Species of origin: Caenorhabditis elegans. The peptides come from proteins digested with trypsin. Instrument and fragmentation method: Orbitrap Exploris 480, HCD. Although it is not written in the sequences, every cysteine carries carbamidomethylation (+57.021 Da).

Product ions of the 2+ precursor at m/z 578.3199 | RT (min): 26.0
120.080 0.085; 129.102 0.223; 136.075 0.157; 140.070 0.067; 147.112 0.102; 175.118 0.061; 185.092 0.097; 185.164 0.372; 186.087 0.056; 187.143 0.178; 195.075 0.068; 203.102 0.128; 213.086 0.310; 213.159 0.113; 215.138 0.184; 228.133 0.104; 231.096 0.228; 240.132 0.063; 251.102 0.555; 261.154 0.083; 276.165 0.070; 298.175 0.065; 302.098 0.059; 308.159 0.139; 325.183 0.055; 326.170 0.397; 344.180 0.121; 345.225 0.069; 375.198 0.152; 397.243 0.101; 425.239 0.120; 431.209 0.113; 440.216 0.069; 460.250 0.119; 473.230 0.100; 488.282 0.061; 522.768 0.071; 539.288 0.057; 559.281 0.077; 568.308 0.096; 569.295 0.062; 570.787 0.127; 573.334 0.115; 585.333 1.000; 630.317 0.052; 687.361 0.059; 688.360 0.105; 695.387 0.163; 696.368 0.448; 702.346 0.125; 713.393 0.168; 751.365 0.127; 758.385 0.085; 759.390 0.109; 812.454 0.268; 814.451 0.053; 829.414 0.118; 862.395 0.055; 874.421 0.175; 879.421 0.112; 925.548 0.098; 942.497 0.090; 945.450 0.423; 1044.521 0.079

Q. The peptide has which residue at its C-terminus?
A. Lysine [K].

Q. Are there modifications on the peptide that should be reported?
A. No, none.

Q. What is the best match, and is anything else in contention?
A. ETIVQPLNNK
Confidence in the match: 99%
Close rivals: none in contention

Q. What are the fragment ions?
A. 147.112 = y1 +K | 261.154 = y2 +N | 375.198 = y3 +N | 488.282 = y4 +L | 585.333 = y5 +P | 713.393 = y6 +Q | 812.454 = y7 +V | 925.548 = y8 +I | 231.096 = b2 +ET | 344.180 = b3 +I | 129.102 = y1-H2O | 568.308 = y5-NH3 | 696.368 = y6-NH3 | 213.086 = b2-H2O | 326.170 = b3-H2O | 425.239 = b4-H2O | 203.102 = a2 | 325.183 = internal-VQP